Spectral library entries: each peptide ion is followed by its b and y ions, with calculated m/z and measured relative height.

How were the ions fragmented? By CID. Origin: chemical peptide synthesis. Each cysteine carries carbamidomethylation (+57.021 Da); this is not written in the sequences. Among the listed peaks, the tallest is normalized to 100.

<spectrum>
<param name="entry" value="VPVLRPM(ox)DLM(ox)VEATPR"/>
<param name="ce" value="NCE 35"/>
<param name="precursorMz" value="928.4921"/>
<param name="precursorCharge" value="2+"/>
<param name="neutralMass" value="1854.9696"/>
<mzs>272.17 296.20 373.22 409.28 444.26 519.29 524.26 565.38 573.30 592.81 597.78 642.35 662.43 672.37 706.87 724.36 742.39 780.90 792.91 809.47 819.40 830.43 841.44 878.96 924.50 932.49 1037.58 1047.51 1184.62 1194.55 1283.69 1291.60 1412.73 1447.70 1483.76 1560.79 1584.81 1681.87</mzs>
<intensities>6 1 17 9 100 5 4 47 13 3 4 5 6 10 4 11 10 9 10 11 15 22 8 30 1 47 9 12 7 3 6 32 57 2 11 1 16 6</intensities>
<ann>"y_2" "b_3" "y_3" "b_4" "y_4" "b_9^2" "y_9^2" "b_5" "y_5" "b_10^2" "y_10^2" "b_11^2" "b_6" "y_6" "b_12^2" "y_12^2" "b_13^2" "y_13^2" "b_14^2" "b_7" "y_7" "y_14^2" "b_15^2" "y_15^2" "b_8" "y_8" "b_9" "y_9" "b_10" "y_10" "b_11" "y_11" "b_12" "y_12" "b_13" "y_13" "b_14" "b_15"</ann>
</spectrum>

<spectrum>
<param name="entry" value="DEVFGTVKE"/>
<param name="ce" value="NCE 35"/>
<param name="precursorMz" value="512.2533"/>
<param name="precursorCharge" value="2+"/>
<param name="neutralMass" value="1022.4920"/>
<mzs>148.06 245.08 267.15 276.16 340.68 344.15 375.22 390.22 438.73 454.74 476.27 491.21 533.29 548.24 649.28 680.36 748.35 779.43 876.45 908.47</mzs>
<intensities>6 60 1 14 1 42 6 6 22 3 6 19 49 3 7 100 41 55 31 1</intensities>
<ann>"y_1" "b_2" "y_5^2" "y_2" "y_6^2" "b_3" "y_3" "y_7^2" "b_8^2" "y_8^2" "y_4" "b_4" "y_5" "b_5" "b_6" "y_6" "b_7" "y_7" "b_8" "y_8"</ann>
</spectrum>

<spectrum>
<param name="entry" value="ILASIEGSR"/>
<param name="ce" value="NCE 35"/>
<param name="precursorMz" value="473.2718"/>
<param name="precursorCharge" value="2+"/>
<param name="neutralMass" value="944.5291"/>
<mzs>175.12 227.18 262.15 281.15 298.21 319.17 324.67 360.19 385.24 416.73 448.22 498.33 561.30 627.37 648.33 684.39 719.37 771.42 832.45</mzs>
<intensities>1 30 1 1 8 9 1 3 5 3 19 5 10 4 21 1 100 1 4</intensities>
<ann>"y_1" "b_2" "y_2" "y_5^2" "b_3" "y_3" "y_6^2" "y_7^2" "b_4" "y_8^2" "y_4" "b_5" "y_5" "b_6" "y_6" "b_7" "y_7" "b_8" "y_8"</ann>
</spectrum>

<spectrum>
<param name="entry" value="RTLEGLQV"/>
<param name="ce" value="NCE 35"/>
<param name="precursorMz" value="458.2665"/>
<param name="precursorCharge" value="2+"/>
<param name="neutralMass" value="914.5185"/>
<mzs>246.14 250.65 258.16 279.16 335.70 359.23 371.24 399.73 416.25 500.28 545.29 557.30 658.38 670.39 759.42 798.45</mzs>
<intensities>18 1 1 1 50 5 6 100 4 15 3 17 1 54 1 42</intensities>
<ann>"y_2" "b_4^2" "b_2" "b_5^2" "b_6^2" "y_3" "b_3" "b_7^2" "y_4" "b_4" "y_5" "b_5" "y_6" "b_6" "y_7" "b_7"</ann>
</spectrum>

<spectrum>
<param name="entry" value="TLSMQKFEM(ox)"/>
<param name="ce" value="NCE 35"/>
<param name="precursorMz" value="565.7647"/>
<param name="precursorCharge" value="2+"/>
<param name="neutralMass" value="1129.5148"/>
<mzs>166.05 215.14 295.10 302.17 345.19 349.66 415.18 433.21 442.16 458.70 483.24 515.24 561.27 570.26 689.37 698.32 829.36 836.43 916.39 965.48 1029.47</mzs>
<intensities>3 22 3 7 1 1 6 3 6 17 3 4 1 1 3 23 13 7 100 20 1</intensities>
<ann>"y_1" "b_2" "y_2" "b_3" "b_6^2" "y_5^2" "y_6^2" "b_4" "y_3" "y_7^2" "b_8^2" "y_8^2" "b_5" "y_4" "b_6" "y_5" "y_6" "b_7" "y_7" "b_8" "y_8"</ann>
</spectrum>